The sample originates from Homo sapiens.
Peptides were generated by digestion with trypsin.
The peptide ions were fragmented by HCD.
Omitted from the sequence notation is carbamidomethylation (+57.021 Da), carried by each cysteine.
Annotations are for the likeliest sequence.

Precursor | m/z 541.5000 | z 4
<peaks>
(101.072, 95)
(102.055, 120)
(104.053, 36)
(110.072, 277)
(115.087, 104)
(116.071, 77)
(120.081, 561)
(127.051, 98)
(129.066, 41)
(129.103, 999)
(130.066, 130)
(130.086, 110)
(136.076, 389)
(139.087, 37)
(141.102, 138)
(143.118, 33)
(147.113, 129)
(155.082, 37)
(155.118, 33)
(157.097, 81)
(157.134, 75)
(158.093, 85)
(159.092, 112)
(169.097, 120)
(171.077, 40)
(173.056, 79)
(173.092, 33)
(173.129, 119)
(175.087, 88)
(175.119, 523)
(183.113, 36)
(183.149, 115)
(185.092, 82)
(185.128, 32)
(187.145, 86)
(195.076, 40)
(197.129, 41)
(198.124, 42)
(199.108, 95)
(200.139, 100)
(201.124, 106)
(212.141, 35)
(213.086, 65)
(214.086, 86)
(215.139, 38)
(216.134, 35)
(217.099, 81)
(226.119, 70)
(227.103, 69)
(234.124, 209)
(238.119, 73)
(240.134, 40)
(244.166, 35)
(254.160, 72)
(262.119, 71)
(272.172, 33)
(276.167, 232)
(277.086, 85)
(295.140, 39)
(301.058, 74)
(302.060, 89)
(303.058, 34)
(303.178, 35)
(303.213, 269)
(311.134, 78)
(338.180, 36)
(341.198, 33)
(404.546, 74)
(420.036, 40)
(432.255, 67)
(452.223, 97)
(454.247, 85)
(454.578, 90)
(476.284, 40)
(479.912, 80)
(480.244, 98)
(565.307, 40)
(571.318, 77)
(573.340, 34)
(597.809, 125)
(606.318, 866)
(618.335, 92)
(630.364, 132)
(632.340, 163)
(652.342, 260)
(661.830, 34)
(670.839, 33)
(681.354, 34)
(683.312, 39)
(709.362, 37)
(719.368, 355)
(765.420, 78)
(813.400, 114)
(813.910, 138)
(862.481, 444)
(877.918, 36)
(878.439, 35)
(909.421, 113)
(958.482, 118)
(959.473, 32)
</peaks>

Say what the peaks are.
175.119 → y1 +R
303.213 → y2 +K
432.255 → y3 +E
618.335 → y4 +W
958.482 → y7 +PNE
606.318 → y9++ +PR
404.546 → y9+++
670.839 → y10++ +E
719.368 → y11++ +P
479.912 → y11+++
813.400 → y13++ +ST
877.918 → y14++ +E
262.119 → b2 +NF
158.093 → y1-NH3
597.809 → y9-NH3++
661.830 → y10-H2O++
234.124 → a2
102.055 → E immonium
104.053 → M immonium
120.081 → F immonium
159.092 → W immonium
480.244 → y11+++ 13C

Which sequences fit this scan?
NFM(ox)ESTPEPRPNEWEKR (high)

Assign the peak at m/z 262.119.
Assignment for m/z 262.119: b2, i.e. the first 2 residues (NF), charge 1+.

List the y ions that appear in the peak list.
y1, y2, y3, y4, y7, y9, y10, y11, y13 and y14.